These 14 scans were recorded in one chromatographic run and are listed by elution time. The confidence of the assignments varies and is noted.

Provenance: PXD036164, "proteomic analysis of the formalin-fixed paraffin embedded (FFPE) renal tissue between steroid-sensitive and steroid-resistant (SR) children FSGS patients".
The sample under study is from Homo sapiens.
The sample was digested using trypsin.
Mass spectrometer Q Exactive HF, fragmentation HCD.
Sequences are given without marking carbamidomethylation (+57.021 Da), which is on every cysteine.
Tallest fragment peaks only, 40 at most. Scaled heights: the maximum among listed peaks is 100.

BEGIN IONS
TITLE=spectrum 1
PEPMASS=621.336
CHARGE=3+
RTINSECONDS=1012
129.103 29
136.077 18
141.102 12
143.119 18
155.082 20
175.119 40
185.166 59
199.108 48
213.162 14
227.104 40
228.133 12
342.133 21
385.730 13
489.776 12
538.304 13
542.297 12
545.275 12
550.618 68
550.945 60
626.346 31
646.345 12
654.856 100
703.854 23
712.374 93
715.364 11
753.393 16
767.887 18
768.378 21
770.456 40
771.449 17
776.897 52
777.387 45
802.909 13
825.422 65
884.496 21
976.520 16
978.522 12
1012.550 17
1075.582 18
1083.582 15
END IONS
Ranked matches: {"VIPEDGPAAQNPENVK(me2)R": "80%"}
Precursor neutral mass: 1860.986 Da
Fragment matches:
m/z 155.08: GP internal
m/z 175.12: y1
m/z 185.17: a2
m/z 199.11: PE-CO internal
m/z 213.16: b2
m/z 227.10: PE internal
m/z 342.13: PED internal
m/z 385.73: y6++
m/z 542.30: y9++
m/z 550.62: y15+++
m/z 626.35: y11++
m/z 646.35: y12-NH3++
m/z 654.86: y12++
m/z 703.85: y13-NH3++
m/z 712.37: y13++
m/z 767.89: y14-H2O++
m/z 768.38: y14-NH3++
m/z 770.46: y6
m/z 776.90: y14++
m/z 825.42: y15++
m/z 884.50: y7
m/z 1012.55: y8
m/z 1083.58: y9

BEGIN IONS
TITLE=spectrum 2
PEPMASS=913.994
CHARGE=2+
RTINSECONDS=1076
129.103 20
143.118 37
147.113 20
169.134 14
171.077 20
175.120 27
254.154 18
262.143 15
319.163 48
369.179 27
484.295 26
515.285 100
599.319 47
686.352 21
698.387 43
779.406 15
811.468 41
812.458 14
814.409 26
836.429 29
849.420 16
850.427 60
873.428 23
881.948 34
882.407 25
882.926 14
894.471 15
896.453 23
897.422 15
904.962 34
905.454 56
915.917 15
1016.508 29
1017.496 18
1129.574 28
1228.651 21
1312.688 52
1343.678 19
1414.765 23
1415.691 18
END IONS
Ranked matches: {"AAQK(me)ADVLTTGAGNPVGDK": "85%"}
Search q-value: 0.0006
Species: Homo sapiens
Precursor neutral mass: 1825.973 Da
Fragment matches:
m/z 129.10: y1-H2O
m/z 147.11: y1
m/z 262.14: y2
m/z 319.16: y3
m/z 369.18: PVGD internal
m/z 484.30: b5
m/z 515.29: y5
m/z 599.32: b6
m/z 686.35: y7
m/z 698.39: b7
m/z 811.47: b8
m/z 814.41: y9
m/z 1016.51: y11
m/z 1228.65: y13
m/z 1312.69: b14
m/z 1343.68: y14

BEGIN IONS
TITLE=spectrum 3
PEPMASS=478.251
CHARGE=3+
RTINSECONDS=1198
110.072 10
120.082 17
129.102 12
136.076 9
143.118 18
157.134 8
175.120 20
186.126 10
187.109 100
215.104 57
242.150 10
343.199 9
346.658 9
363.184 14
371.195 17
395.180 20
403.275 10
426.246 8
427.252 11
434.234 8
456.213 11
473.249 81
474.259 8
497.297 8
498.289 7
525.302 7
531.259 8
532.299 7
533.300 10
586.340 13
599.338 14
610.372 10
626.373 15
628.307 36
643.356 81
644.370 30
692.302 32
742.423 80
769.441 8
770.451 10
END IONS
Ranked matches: {"FK(me)IPGSPP(ox)ESMGR": "20%", "FK(me)IPGSPPESM(ox)GR": "15%"}
Precursor neutral mass: 1431.731 Da
Fragment matches, taking the likeliest candidate:
m/z 120.08: immonium F
m/z 175.12: y1
m/z 242.15: b4-NH3++
m/z 346.66: y6++
m/z 363.18: y3
m/z 395.18: y7++
m/z 403.28: b3
m/z 626.37: b6-H2O
m/z 644.37: b6
m/z 692.30: y6

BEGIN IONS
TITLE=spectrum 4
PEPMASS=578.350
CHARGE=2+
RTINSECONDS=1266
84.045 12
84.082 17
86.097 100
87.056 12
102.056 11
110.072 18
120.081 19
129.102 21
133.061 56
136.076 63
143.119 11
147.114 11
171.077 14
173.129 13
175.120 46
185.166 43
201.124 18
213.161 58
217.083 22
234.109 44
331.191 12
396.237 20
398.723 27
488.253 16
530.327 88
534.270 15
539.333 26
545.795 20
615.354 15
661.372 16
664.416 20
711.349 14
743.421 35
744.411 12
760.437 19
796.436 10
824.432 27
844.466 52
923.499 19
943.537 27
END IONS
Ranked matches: {"VLVTGAGK(fo)GIGR": "35%"}
Precursor neutral mass: 1154.685 Da
Fragment matches:
m/z 86.10: immonium L/I
m/z 175.12: y1
m/z 185.17: a2
m/z 213.16: b2
m/z 743.42: y8
m/z 844.47: y9
m/z 943.54: y10

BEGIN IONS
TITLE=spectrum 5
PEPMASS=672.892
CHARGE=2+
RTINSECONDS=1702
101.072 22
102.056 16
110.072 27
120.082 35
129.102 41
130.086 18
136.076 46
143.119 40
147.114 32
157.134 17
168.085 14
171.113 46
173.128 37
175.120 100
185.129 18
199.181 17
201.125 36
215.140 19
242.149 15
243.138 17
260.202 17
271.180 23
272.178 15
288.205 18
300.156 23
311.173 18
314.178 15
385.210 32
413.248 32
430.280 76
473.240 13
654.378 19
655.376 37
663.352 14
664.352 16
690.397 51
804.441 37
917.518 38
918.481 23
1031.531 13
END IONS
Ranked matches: {"VAASVLNPYVK(fo)R": "90%"}
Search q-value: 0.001
Species: Homo sapiens
Precursor neutral mass: 1343.769 Da
Fragment matches:
m/z 136.08: immonium Y
m/z 143.12: a2
m/z 171.11: b2
m/z 175.12: y1
m/z 242.15: b3
m/z 311.17: b4-H2O
m/z 314.18: y2-NH3
m/z 413.25: y3-NH3
m/z 430.28: y3
m/z 655.38: b7
m/z 690.40: y5
m/z 804.44: y6
m/z 917.52: y7

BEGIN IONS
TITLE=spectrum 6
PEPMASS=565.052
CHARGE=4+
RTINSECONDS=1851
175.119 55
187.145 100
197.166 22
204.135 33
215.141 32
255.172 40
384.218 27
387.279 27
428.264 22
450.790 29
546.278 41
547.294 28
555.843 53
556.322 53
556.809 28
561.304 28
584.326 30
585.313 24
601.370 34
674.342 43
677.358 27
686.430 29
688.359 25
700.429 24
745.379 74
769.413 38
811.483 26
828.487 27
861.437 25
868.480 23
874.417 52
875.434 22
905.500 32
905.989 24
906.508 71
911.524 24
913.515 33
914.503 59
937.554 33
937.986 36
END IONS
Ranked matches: {"INGVFVDK(me)EEHM(ox)QVVDLVR": "20%", "INGVFVDKE(me)EHM(ox)QVVDLVR": "5%", "INGVFVDKEE(me)HM(ox)QVVDLVR": "5%"}
Precursor neutral mass: 2256.179 Da
Fragment matches, taking the likeliest candidate:
m/z 175.12: y1
m/z 384.22: b4
m/z 584.33: y5-NH3
m/z 601.37: y5
m/z 677.36: y17+++
m/z 700.43: y6
m/z 745.38: b7
m/z 811.48: y7-NH3
m/z 828.49: y7
m/z 911.52: y8-CH4SO

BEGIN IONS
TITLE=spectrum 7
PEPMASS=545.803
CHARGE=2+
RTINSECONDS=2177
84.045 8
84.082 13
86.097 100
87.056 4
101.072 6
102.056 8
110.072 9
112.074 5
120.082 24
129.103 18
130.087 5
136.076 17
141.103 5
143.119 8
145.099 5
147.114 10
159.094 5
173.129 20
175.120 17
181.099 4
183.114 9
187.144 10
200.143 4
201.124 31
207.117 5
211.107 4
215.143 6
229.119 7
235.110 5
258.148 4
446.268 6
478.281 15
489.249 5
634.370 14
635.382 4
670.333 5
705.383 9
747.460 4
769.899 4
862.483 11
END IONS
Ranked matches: {"EVDIK(fo)GVFR": "90%"}
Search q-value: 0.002
Species: Homo sapiens
Precursor neutral mass: 1089.591 Da
Fragment matches:
m/z 84.05: immonium E-H2O
m/z 86.10: immonium L/I
m/z 102.06: a1
m/z 120.08: immonium F
m/z 175.12: y1
m/z 201.12: a2
m/z 211.11: b2-H2O
m/z 229.12: b2
m/z 478.28: y4
m/z 634.37: y5
m/z 747.46: y6
m/z 862.48: y7

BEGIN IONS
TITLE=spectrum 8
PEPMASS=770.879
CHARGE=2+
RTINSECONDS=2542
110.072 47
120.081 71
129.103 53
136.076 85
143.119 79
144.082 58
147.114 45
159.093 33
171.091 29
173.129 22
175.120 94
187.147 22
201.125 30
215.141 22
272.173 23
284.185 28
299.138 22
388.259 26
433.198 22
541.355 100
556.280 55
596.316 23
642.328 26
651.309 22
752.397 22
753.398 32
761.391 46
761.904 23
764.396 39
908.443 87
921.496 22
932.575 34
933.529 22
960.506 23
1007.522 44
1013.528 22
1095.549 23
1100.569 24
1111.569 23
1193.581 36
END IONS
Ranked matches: unidentified
Precursor neutral mass: 1539.743 Da

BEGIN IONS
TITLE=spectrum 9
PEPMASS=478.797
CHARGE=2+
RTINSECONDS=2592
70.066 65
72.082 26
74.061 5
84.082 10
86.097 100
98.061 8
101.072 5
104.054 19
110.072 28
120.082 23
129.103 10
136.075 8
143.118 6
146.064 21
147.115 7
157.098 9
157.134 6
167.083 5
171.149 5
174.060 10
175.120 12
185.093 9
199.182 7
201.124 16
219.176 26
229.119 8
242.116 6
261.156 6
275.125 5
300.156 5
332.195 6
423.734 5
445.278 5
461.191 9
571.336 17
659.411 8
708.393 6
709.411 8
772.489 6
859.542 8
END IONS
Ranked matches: {"PSLTILAGGK": "95%"}
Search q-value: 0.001
Species: Homo sapiens
Precursor neutral mass: 955.579 Da
Fragment matches:
m/z 70.07: immonium P
m/z 74.06: immonium T
m/z 84.08: immonium K-NH3
m/z 86.10: immonium L/I
m/z 129.10: y1-H2O
m/z 147.12: y1
m/z 157.10: a2
m/z 167.08: b2-H2O
m/z 185.09: b2
m/z 201.12: SL internal
m/z 261.16: y3
m/z 332.20: y4
m/z 445.28: y5
m/z 659.41: y7
m/z 772.49: y8
m/z 859.54: y9

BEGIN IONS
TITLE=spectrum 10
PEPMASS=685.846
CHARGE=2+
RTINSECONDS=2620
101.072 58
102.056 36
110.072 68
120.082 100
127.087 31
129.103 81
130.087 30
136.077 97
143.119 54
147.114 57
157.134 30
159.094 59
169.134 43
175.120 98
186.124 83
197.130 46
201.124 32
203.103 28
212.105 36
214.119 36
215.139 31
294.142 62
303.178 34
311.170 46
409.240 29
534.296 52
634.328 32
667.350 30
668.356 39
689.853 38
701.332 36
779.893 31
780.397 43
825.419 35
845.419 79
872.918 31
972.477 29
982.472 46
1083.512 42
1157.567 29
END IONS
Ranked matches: {"NVGQFSGFPFE(me)K": "40%"}
Precursor neutral mass: 1369.677 Da
Fragment matches:
m/z 101.07: immonium Q
m/z 120.08: immonium F
m/z 129.10: y1-H2O
m/z 130.09: y1-NH3
m/z 147.11: y1
m/z 186.12: a2
m/z 214.12: b2
m/z 534.30: y4
m/z 825.42: y7
m/z 972.48: y8
m/z 1083.51: y9-NH3
m/z 1157.57: y10

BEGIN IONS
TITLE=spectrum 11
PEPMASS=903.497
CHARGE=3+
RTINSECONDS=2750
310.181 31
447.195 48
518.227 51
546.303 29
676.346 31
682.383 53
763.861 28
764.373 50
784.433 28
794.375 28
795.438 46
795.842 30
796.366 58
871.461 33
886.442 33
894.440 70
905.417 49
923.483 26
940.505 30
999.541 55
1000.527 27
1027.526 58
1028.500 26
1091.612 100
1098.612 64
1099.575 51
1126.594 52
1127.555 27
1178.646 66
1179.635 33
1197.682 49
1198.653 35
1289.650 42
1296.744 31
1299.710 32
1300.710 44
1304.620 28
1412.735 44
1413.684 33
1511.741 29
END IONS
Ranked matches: {"EK(me)ISALQSAGVVVSM(ox)SPAQLGTTIYK": "30%", "E(me)KISALQSAGVVVSM(ox)SPAQLGTTIYK": "10%"}
Precursor neutral mass: 2707.469 Da
Fragment matches, taking the likeliest candidate:
m/z 310.18: y2
m/z 546.30: y10++
m/z 682.38: y6
m/z 999.54: b10
m/z 1091.61: y10
m/z 1098.61: b11
m/z 1178.65: y11
m/z 1197.68: b12
m/z 1296.74: b13
m/z 1412.74: y13

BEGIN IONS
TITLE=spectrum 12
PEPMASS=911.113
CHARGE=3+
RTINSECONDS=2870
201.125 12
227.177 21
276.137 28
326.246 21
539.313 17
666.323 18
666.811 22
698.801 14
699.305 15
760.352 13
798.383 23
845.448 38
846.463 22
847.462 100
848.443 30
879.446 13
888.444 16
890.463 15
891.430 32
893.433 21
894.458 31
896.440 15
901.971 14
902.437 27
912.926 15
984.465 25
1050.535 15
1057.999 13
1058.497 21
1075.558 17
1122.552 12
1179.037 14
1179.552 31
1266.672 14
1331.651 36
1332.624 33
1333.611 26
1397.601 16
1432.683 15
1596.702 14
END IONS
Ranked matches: {"AGFVGGQFWSVYTPCDTQNK(me2)DAVR": "35%"}
Precursor neutral mass: 2730.317 Da
Fragment matches:
m/z 276.14: b3
m/z 666.32: y11++
m/z 798.38: y13++
m/z 891.43: y15++
m/z 984.47: y16++
m/z 1058.00: y17++
m/z 1058.50: y17++ isotope
m/z 1179.04: y20++
m/z 1331.65: y11
m/z 1432.68: y12

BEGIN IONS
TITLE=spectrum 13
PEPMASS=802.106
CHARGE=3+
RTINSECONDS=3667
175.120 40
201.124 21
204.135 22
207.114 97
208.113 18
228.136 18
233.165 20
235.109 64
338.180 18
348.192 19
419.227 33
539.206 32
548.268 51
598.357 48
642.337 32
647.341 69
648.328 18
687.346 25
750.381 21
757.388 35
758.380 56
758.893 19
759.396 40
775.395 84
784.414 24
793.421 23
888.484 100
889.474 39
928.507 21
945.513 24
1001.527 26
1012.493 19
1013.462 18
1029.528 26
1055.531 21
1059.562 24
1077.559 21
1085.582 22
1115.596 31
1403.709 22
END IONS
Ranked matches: {"SFLENLK(me)VNTENLLQVENTGK": "60%", "SFLENLKVNTE(me)NLLQVENTGK": "15%", "SFLE(me)NLKVNTENLLQVENTGK": "10%"}
Species: Homo sapiens
Precursor neutral mass: 2403.296 Da
Fragment matches, taking the likeliest candidate:
m/z 204.14: y2
m/z 207.11: a2
m/z 228.14: NL internal
m/z 235.11: b2
m/z 348.19: b3
m/z 419.23: y4
m/z 548.27: y5
m/z 647.34: y6
m/z 687.35: b6-NH3
m/z 750.38: b13-NH3++
m/z 757.39: y7-H2O
m/z 758.38: y7-NH3
m/z 758.89: b13++
m/z 775.40: y7
m/z 888.48: y8
m/z 928.51: b8-NH3
m/z 1059.56: b9
m/z 1085.58: y19++
m/z 1115.60: y10
m/z 1403.71: b12

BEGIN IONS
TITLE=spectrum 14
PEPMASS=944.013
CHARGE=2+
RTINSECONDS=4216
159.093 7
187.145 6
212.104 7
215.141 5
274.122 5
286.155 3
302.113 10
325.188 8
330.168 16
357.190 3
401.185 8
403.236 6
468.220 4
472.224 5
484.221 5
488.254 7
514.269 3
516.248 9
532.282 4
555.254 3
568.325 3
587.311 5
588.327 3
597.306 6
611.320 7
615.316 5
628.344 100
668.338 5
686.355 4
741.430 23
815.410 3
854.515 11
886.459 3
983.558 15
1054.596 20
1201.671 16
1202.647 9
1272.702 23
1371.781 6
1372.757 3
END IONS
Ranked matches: not identified
Precursor neutral mass: 1886.011 Da